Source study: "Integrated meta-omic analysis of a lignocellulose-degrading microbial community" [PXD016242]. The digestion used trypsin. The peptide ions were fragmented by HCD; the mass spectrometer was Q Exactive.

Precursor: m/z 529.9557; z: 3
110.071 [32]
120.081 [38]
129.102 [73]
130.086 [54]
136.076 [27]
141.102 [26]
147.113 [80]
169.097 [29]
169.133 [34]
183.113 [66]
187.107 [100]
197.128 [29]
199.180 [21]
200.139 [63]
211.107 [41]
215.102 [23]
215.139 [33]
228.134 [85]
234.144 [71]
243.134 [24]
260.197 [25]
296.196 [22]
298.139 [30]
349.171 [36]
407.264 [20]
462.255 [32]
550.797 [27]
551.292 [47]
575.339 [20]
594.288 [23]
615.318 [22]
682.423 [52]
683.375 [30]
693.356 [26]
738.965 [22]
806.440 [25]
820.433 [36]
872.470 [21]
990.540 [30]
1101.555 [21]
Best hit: LNLEQGLHFEFLK
P(correct): 0.99
Formula: C75H114N18O20
Backbone bonds with an ion: 7 of 12
Source protein: SpoVR family protein (Cthe_1203, A3DEQ6)
Location: 277-289
Organism: Acetivibrio thermocellus
Order not fixed by the main ion series: L1-N2, L3-Q5, G6-L7, F9-E10
Peaks accounted for:
110.071 [32] <H immonium>
120.081 [38] <F immonium>
129.102 [73] <y(1)-H2O>
130.086 [54] <y(1)-NH3>
136.076 [27] <unknown>
141.102 [26] <unknown>
147.113 [80] <y(1)>
169.097 [29] <unknown>
169.133 [34] <unknown>
183.113 [66] <unknown>
187.107 [100] <unknown>
197.128 [29] <unknown>
199.180 [21] <unknown>
200.139 [63] <a(2)>
211.107 [41] <b(2)-NH3>
215.102 [23] <unknown>
215.139 [33] <internal-LE-CO>
228.134 [85] <b(2)>
234.144 [71] <unknown>
243.134 [24] <internal-LE>
260.197 [25] <y(2)>
296.196 [22] <unknown>
298.139 [30] <unknown>
349.171 [36] <unknown>
407.264 [20] <y(3)>
462.255 [32] <unknown>
550.797 [27] <y(9)-H2O^2>
551.292 [47] <y(9)-NH3^2>
575.339 [20] <unknown>
594.288 [23] <unknown>
615.318 [22] <y(10)-H2O^2>
682.423 [52] <unknown>
683.375 [30] <y(5)>
693.356 [26] <unknown>
738.965 [22] <unknown>
806.440 [25] <unknown>
820.433 [36] <y(6)>
872.470 [21] <unknown>
990.540 [30] <y(8)>
1101.555 [21] <unknown>
Likely also present: DVIEHVIKPVIPAELLDSK, charge 4, m/z 529.56; its peaks: 215.102 -> b(2) | 234.144 -> y(2) | 349.171 -> y(3) | 462.255 -> y(4) | 575.339 -> y(5) | 594.288 -> b(5) | 693.356 -> b(6) | 806.440 -> b(7) | 872.470 -> y(8)